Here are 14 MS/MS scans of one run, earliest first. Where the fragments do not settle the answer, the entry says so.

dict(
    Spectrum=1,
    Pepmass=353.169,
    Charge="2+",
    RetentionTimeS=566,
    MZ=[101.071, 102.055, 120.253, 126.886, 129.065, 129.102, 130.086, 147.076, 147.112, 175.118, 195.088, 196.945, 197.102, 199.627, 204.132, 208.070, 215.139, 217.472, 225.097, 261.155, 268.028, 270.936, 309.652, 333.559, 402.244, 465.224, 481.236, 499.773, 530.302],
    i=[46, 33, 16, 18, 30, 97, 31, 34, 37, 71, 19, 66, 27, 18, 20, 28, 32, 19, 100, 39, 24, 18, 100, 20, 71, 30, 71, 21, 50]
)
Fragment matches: 147.112 = y1 +K, 204.132 = y2 +G, 261.155 = y3 +G, 481.236 = y5 +GY, 309.652 = y6^2 +H, 225.097 = b2 +SH, 129.102 = y1-18, 130.086 = y1-17, 197.102 = a2
Leading candidate: SHGYGGK
Chance of being right: 0.99
Close rivals: none
Calculated monoisotopic mass: 704.3242 Da
From protein: Src substrate cortactin (CTTN, Q14247)
Species: Homo sapiens

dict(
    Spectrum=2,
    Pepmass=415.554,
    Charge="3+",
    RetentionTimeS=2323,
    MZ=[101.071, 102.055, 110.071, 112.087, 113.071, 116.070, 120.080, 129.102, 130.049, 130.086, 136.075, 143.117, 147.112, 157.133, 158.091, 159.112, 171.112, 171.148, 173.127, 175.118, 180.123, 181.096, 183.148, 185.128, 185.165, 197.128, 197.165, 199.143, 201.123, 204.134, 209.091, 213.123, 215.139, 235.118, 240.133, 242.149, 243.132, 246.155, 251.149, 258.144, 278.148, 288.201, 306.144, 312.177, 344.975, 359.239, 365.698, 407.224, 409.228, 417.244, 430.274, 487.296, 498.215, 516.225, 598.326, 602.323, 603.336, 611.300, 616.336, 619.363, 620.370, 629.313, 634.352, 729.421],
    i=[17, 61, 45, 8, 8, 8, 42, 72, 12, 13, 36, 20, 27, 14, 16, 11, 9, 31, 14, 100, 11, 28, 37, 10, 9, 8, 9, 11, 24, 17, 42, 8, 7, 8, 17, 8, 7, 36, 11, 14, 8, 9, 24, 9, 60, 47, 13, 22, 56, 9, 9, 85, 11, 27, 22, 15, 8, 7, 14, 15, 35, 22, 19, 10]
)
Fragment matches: 175.118 = y1 +R, 246.155 = y2 +A, 359.239 = y3 +L, 180.123 = y3^2, 430.274 = y4 +A, 487.296 = y5 +G, 598.326 = b5, 158.091 = y1-17, 120.080 = b2-17^2, 242.149 = GAL internal, 112.087 = imm R-17
Leading candidate: VRDNIC[Carbamidomethyl]GALAR
Chance of being right: 0.80
Close rivals: something unlisted (prob. 0.20)

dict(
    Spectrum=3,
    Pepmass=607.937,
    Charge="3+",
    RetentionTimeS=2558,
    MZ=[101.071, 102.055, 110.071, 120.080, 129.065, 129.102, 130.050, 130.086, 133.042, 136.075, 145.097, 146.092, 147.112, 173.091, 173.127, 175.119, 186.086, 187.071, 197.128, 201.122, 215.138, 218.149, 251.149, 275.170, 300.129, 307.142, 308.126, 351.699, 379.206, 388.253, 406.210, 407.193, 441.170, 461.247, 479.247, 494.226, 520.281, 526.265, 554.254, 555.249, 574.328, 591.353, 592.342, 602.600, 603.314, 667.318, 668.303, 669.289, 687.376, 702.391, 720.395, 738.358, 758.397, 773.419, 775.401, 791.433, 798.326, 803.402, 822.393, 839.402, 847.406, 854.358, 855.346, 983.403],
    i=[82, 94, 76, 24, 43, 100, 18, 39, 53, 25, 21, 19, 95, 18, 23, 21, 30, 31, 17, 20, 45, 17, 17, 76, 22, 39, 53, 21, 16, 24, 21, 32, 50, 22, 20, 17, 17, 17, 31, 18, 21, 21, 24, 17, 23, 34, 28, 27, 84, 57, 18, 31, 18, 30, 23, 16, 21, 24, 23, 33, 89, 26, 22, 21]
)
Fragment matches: -
Leading candidate: no peptide assigned

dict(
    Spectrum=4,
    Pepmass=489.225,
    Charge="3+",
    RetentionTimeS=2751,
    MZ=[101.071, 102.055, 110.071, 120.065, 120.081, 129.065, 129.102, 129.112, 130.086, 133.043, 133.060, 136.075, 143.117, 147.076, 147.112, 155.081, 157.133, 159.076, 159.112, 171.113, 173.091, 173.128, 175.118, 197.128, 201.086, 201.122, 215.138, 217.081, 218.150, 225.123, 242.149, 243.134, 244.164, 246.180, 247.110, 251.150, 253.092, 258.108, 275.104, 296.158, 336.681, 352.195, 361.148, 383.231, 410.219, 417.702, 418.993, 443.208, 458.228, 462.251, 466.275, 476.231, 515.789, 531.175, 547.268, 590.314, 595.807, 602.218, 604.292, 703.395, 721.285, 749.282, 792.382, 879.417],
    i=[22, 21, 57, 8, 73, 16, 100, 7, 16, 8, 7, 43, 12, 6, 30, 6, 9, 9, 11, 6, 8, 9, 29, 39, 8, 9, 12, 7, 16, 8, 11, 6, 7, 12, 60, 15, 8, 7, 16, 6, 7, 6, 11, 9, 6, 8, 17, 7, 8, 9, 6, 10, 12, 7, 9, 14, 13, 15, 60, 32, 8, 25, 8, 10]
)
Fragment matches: 147.112 = y1 +K, 218.150 = y2 +A, 476.231 = y4 +EE, 547.268 = y5 +A, 604.292 = y6 +G, 531.175 = b4, 602.218 = b5 +A, 749.282 = b6 +F, 129.102 = y1-18, 130.086 = y1-17, 201.122 = y2-17, 458.228 = y4-18, 721.285 = a6, 242.149 = LGA internal, 258.108 = GAE internal, 102.055 = imm E, 110.071 = imm H, 120.081 = imm F, 136.075 = imm Y
Leading candidate: YDHDAFLGAEEAK
Chance of being right: 0.99
Close rivals: none
Calculated monoisotopic mass: 1464.6521 Da
From protein: Calumenin (CALU, O43852)
Species: Homo sapiens

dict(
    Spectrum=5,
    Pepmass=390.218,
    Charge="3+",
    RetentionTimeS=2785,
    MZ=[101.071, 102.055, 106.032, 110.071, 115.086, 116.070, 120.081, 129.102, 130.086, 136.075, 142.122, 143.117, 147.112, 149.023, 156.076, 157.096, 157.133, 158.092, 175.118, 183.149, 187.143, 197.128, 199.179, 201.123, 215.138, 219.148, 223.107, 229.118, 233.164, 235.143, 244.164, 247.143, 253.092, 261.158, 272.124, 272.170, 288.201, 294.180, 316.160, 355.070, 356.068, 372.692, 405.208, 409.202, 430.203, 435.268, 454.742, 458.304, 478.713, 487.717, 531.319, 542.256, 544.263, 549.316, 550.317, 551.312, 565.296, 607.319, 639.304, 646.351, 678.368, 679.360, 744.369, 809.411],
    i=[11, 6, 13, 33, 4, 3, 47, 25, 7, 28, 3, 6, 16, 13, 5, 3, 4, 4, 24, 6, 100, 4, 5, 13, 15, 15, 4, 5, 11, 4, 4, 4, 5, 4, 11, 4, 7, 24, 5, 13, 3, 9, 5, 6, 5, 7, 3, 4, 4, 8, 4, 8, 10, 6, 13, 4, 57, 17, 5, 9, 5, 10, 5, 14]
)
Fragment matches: 147.112 = y1 +K, 531.319 = y4 +EVR, 646.351 = y5 +D, 809.411 = y6 +Y, 405.208 = y6^2, 454.742 = y7^2 +V, 261.158 = b2 +IF, 129.102 = y1-18, 130.086 = y1-17, 233.164 = a2, 102.055 = imm E, 120.081 = imm F, 136.075 = imm Y
Leading candidate: IFVYDEVRK
Chance of being right: 0.85
Close rivals: something unlisted (prob. 0.15)
Calculated monoisotopic mass: 1167.6288 Da
From protein: Sodium/potassium-transporting ATPase subunit alpha-1 (ATP1A1, P05023)
Species: Homo sapiens

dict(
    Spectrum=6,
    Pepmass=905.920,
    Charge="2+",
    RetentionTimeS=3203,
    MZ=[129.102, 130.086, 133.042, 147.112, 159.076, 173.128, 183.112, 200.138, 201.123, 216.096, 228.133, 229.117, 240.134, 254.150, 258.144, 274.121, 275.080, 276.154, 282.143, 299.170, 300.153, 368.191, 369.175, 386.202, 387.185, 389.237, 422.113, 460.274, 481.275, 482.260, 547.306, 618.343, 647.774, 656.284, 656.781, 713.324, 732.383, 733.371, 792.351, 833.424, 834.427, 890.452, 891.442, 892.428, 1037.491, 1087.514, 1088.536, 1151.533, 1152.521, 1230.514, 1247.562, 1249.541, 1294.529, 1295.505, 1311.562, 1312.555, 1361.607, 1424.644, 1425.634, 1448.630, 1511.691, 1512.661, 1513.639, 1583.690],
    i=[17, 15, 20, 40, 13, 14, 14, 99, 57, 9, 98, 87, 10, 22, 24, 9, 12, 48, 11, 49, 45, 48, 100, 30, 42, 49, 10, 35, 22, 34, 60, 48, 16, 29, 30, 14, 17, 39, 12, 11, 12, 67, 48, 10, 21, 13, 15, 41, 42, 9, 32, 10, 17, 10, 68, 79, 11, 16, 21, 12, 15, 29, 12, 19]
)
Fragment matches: 147.112 = y1 +K, 276.154 = y2 +E, 389.237 = y3 +L, 460.274 = y4 +A, 547.306 = y5 +S, 618.343 = y6 +A, 732.383 = y7 +N, 833.424 = y8 +T, 890.452 = y9 +G, 1037.491 = y10 +M[Oxidation], 1152.521 = y11 +N[Deamidated], 1312.555 = y12 +C[Carbamidomethyl], 656.781 = y12^2, 1425.634 = y13 +I, 713.324 = y13^2, 1512.661 = y14 +S, 1583.690 = y15 +A, 792.351 = y15^2, 228.133 = b2 +NI, 299.170 = b3 +A, 386.202 = b4 +S, 129.102 = y1-18, 130.086 = y1-17, 258.144 = y2-18, 1294.529 = y12-18, 1295.505 = y12-17, 647.774 = y12-18^2, 282.143 = b3-17, 368.191 = b4-18, 369.175 = b4-17, 481.275 = b5-18, 482.260 = b5-17, 200.138 = a2, 159.076 = AS internal, 173.128 = SI-28 internal, 183.112 = SI-18 internal, 201.123 = SI internal, 216.096 = TN internal, 274.121 = IC[Carbamidomethyl] internal, 133.042 = imm C(cam)
Leading candidate: NIASIC[Carbamidomethyl]N[Deamidated]M[Oxidation]GTNASALEK
Chance of being right: 0.90
Close rivals: none
Calculated monoisotopic mass: 1809.8237 Da
From protein: Ubiquitin carboxyl-terminal hydrolase 46 (USP46, P62068)
Species: Homo sapiens

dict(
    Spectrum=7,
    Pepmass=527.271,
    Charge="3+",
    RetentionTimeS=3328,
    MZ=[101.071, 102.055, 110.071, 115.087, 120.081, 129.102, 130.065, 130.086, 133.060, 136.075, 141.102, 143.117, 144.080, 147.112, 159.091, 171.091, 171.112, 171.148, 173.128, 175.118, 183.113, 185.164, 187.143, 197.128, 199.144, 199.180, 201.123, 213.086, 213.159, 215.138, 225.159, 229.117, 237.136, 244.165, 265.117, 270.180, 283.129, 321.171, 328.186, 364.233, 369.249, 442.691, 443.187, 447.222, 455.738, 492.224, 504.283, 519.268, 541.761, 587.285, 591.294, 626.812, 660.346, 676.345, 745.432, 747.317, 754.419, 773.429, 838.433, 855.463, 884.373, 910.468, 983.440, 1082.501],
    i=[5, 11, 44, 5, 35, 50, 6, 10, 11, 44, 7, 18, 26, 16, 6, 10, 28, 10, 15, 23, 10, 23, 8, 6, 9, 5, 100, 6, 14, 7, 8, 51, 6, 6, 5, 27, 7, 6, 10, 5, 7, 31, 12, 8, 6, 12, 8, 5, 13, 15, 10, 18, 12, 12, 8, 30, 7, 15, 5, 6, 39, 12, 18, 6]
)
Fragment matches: 175.118 = y1 +R, 587.285 = y6, 747.317 = y7 +C[Carbamidomethyl], 884.373 = y8 +H, 442.691 = y8^2, 983.440 = y9 +V, 492.224 = y9^2, 1082.501 = y10 +V, 541.761 = y10^2, 591.294 = y11^2 +V, 626.812 = y12^2 +A, 676.345 = y13^2 +V, 229.117 = b2 +DL, 328.186 = b3 +V, 201.123 = a2, 143.117 = VA-28 internal, 171.112 = VA internal, 171.148 = VV-28 internal, 185.164 = LV-28 internal, 199.144 = VV internal, 213.159 = LV internal, 270.180 = VAV internal, 369.249 = VAVV internal, 110.071 = imm H
Leading candidate: DLVAVVVHC[Carbamidomethyl]GSGPNR
Chance of being right: 0.99
Close rivals: none
Calculated monoisotopic mass: 1578.7937 Da

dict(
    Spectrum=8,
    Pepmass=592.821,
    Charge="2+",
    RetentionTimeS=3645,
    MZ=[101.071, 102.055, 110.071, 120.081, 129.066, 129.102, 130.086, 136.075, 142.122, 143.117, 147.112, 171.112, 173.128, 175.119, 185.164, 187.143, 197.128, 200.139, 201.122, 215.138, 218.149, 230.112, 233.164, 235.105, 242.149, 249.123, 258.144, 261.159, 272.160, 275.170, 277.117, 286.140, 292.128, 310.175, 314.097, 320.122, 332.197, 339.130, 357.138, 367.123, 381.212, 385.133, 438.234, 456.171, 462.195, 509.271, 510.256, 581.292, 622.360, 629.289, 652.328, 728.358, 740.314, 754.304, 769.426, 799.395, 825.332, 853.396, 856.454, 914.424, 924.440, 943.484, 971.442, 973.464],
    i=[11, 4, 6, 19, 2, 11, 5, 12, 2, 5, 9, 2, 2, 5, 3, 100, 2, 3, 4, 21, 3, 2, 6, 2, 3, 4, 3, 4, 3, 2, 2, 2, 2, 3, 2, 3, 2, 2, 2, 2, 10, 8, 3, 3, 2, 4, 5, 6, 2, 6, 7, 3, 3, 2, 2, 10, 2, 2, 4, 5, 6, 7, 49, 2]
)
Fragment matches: 147.112 = y1 +K, 275.170 = y2 +Q, 438.234 = y3 +Y, 509.271 = y4 +A, 622.360 = y5 +I, 769.426 = y6 +F, 856.454 = y7 +S, 943.484 = y8 +S, 129.066 = b2 +GA, 242.149 = b3 +I, 129.102 = y1-18, 130.086 = y1-17, 258.144 = y2-17, 101.071 = a2, 272.160 = AIS internal, 332.197 = FIA internal, 120.081 = imm F, 136.075 = imm Y
Leading candidate: GAISSFIAYQK
Chance of being right: 0.99
Close rivals: none
Calculated monoisotopic mass: 1183.6237 Da
From protein: CD99 antigen (CD99, P14209)
Species: Homo sapiens

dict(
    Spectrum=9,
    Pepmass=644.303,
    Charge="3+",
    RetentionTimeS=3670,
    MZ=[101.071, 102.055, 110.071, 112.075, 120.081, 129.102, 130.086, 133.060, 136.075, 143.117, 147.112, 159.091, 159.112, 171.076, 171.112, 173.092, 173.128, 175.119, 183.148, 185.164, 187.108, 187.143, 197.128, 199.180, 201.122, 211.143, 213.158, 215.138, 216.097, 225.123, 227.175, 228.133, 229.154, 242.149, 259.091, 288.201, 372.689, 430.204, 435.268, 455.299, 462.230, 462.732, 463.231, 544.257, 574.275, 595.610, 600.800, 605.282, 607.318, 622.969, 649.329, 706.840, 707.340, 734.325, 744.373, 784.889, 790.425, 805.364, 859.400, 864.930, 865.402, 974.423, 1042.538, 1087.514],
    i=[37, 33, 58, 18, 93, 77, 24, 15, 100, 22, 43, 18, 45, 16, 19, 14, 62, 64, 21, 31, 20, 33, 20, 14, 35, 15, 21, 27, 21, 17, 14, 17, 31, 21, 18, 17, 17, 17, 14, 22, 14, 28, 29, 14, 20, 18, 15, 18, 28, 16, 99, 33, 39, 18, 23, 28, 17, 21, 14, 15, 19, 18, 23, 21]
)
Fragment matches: 175.119 = y1 +R, 288.201 = y2 +I, 435.268 = y3 +F, 607.318 = y5 +GD, 744.373 = y6 +H, 372.689 = y6^2, 859.400 = y7 +D, 430.204 = y7^2, 974.423 = y8 +D, 1087.514 = y9 +L, 544.257 = y9^2, 600.800 = y10^2 +L, 649.329 = y11^2 +P, 706.840 = y12^2 +D, 784.889 = y13^2 +K[Formyl], 216.097 = b3 +AGS, 101.071 = a2, 622.969 = parent-64^3, 110.071 = imm H, 120.081 = imm F, 707.340 = y12^2+i
Leading candidate: AGSM[Oxidation]K[Formyl]DPLLDDHGDFIR
Chance of being right: 0.80
Close rivals: [Formyl]-AGSM[Oxidation]KDPLLDDHGDFIR (prob. 0.10)
The fragments leave the site open.
From protein: Unconventional myosin-VI (MYO6, Q9UM54)
Species: Homo sapiens

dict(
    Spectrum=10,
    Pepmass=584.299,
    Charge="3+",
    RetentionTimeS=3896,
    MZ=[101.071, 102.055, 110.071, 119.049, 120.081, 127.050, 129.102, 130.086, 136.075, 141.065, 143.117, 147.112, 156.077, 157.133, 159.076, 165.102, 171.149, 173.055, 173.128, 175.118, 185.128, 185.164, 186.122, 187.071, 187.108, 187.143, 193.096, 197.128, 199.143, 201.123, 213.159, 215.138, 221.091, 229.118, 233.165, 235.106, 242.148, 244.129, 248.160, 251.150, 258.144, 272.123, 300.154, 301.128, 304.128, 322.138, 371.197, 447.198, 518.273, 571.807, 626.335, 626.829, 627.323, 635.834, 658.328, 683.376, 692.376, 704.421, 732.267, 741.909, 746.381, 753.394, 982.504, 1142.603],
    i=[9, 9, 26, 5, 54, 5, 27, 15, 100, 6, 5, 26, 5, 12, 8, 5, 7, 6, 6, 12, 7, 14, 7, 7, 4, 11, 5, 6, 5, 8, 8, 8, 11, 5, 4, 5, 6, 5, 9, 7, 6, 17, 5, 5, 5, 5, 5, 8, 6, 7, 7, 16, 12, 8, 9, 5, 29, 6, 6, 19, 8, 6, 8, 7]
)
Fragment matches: 147.112 = y1 +K, 658.328 = y11^2, 221.091 = b2 +YG, 322.138 = b3 +T, 129.102 = y1-18, 130.086 = y1-17, 258.144 = y2-18, 626.335 = y11-64^2, 304.128 = b3-18, 193.096 = a2, 300.154 = GEL internal, 102.055 = imm E, 110.071 = imm H, 136.075 = imm Y
Leading candidate: YGTLTGELHM[Oxidation]IELEK picked at isotope +1
Chance of being right: 0.85
Close rivals: something unlisted (prob. 0.15)
Calculated monoisotopic mass: 1748.8655 Da
From protein: Multiple PDZ domain protein (MPDZ, O75970)
Species: Homo sapiens

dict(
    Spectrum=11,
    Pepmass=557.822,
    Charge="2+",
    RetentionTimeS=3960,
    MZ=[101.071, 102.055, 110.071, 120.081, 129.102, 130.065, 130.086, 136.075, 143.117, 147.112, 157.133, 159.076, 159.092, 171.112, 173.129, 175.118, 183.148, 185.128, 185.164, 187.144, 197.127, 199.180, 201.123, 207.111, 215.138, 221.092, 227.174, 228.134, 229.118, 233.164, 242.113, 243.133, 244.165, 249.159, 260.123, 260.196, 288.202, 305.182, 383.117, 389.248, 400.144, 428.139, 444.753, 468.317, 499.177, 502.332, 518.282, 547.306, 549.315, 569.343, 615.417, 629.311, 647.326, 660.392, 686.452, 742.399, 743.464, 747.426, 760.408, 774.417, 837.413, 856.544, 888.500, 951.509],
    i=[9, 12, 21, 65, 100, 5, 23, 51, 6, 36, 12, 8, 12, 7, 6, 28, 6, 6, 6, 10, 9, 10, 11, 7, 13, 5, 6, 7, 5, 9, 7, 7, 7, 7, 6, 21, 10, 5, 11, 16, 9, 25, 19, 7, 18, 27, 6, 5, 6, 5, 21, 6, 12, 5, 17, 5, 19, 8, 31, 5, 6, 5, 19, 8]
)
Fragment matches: 147.112 = y1 +K, 260.196 = y2 +L, 518.282 = y4 +EE, 647.326 = y5 +E, 760.408 = y6 +L, 888.500 = y7 +K, 444.753 = y7^2, 468.317 = b4, 129.102 = y1-18, 130.086 = y1-17, 629.311 = y5-18, 742.399 = y6-18, 951.509 = b8-17, 102.055 = imm E
Leading candidate: [Formyl]-VVKLEEELK
Chance of being right: 0.90
Close rivals: none
Calculated monoisotopic mass: 1113.6281 Da
From protein: Angiomotin (AMOT, Q4VCS5)
Species: Homo sapiens

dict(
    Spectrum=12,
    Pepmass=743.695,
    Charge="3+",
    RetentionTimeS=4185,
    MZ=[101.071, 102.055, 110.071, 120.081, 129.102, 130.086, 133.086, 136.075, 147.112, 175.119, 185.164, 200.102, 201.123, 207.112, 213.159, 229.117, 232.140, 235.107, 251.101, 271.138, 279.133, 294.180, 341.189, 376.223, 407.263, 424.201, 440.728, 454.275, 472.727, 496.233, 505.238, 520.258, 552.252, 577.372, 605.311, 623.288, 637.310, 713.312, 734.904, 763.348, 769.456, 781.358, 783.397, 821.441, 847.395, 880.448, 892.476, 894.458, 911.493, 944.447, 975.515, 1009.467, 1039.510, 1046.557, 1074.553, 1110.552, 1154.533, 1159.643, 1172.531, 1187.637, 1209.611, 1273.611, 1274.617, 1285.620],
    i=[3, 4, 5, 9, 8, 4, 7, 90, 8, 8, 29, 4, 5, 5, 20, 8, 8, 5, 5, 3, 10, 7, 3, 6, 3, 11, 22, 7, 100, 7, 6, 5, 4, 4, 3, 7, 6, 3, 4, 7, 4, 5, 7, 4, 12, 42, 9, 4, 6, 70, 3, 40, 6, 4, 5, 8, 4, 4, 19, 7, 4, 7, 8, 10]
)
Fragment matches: 175.119 = y1 +R, 232.140 = y2 +G, 847.395 = y7, 424.201 = y7^2, 944.447 = y8 +P, 472.727 = y8^2, 623.288 = b5, 781.358 = b7 +GT, 1009.467 = b9 +LD, 505.238 = b9^2, 1172.531 = b10 +Y, 1285.620 = b11 +L, 783.397 = y7-64, 880.448 = y8-64, 440.728 = y8-64^2, 1039.510 = y9-18, 520.258 = y9-18^2, 341.189 = b3-18, 454.275 = b4-18, 763.348 = b7-18, 496.233 = b9-18^2, 1154.533 = b10-18, 201.123 = LD-28 internal, 229.117 = LD internal, 102.055 = imm E, 136.075 = imm Y
Leading candidate: RTTLC[Trioxidation]GTLDYLPPEM[Oxidation]IEGR
Chance of being right: 0.40
Close rivals: something unlisted (prob. 0.60)

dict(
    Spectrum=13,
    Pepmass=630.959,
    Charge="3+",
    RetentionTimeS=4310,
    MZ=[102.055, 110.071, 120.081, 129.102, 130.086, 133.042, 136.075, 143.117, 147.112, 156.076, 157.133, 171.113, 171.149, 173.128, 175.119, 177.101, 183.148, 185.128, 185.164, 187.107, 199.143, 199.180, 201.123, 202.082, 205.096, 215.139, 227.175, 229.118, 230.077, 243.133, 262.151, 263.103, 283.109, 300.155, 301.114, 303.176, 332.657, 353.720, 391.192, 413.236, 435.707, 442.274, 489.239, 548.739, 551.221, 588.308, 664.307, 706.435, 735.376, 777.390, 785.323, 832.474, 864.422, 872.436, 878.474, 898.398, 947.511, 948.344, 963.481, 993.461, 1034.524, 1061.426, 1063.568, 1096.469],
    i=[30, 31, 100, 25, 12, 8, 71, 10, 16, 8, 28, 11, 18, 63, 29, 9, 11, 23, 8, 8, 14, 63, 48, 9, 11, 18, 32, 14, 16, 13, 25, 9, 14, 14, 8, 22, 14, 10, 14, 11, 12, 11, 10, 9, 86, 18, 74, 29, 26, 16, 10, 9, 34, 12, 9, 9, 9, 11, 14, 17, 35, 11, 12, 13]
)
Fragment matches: 175.119 = y1 +R, 262.151 = y2 +S, 391.192 = y3 +E, 551.221 = y4 +C[Carbamidomethyl], 664.307 = y5 +I, 332.657 = y5^2, 777.390 = y6 +L, 864.422 = y7 +S, 993.461 = y8 +E, 230.077 = b2 +ND, 301.114 = b3 +A, 785.323 = b7, 898.398 = b8 +L, 1096.469 = b10-18, 548.739 = b10-18^2, 202.082 = a2, 300.155 = DAL internal, 102.055 = imm E, 110.071 = imm H, 133.042 = imm C(cam)
Leading candidate: NDALHM[Oxidation]SLESLIC[Carbamidomethyl]ESR
Chance of being right: 0.99
Close rivals: none
Calculated monoisotopic mass: 1889.8611 Da
From protein: Unconventional myosin-VI (MYO6, Q9UM54)
Species: Homo sapiens

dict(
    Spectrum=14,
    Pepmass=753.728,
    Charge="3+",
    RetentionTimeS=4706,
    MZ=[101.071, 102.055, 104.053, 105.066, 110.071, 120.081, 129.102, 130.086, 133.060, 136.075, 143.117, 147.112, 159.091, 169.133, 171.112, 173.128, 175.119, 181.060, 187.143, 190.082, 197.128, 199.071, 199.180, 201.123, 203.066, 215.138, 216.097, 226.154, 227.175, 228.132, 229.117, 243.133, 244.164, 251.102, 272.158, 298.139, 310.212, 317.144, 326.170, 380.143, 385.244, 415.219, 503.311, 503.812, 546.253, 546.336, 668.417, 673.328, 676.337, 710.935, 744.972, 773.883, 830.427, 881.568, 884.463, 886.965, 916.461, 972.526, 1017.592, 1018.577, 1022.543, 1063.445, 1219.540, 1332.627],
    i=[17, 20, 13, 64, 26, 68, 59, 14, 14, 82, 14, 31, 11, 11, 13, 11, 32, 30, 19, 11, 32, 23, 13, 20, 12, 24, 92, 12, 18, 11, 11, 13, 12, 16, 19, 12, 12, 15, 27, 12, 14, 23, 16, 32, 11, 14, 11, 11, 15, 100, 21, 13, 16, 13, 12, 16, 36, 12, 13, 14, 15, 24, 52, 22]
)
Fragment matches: 147.112 = y1 +K, 1063.445 = y9, 1219.540 = y11 +GV, 1332.627 = y12 +L, 773.883 = y14^2 +TL, 830.427 = y15^2 +L, 886.965 = y16^2 +I, 1022.543 = y19^2 +TGI, 216.097 = b2 +SQ, 317.144 = b3 +T, 129.102 = y1-18, 130.086 = y1-17, 199.071 = b2-17, 272.158 = TGI internal, 385.244 = TGII internal, 101.071 = imm Q, 102.055 = imm E
Leading candidate: SQTGIILTLLGVNEDDEGEKK
Chance of being right: 0.90
Close rivals: none
Calculated monoisotopic mass: 2258.1642 Da
From protein: Plasma membrane calcium-transporting ATPase 4 (ATP2B4, P23634)
Species: Homo sapiens

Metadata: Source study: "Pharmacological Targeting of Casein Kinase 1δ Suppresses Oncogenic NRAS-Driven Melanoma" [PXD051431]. Sampled organism(s): Homo sapiens. The study asks how oncogenic NRAS Q61 mutants are stabilised in melanoma and identifies CK1δ and the deubiquitinase USP46 as regulators. Tandem affinity purification coupled to mass spectrometry was used to find interactors of FLAG-S-tagged NRAS Q61R and USP46, compared with an empty vector control, in melanoma cells. Experimental condition: material: cells; treatment: bait: FLAG-S-USP46; extract: tandem affinity purification (anti-FLAG then S-protein). The protease here was trypsin. How were the spectra acquired? On Q Exactive, using HCD.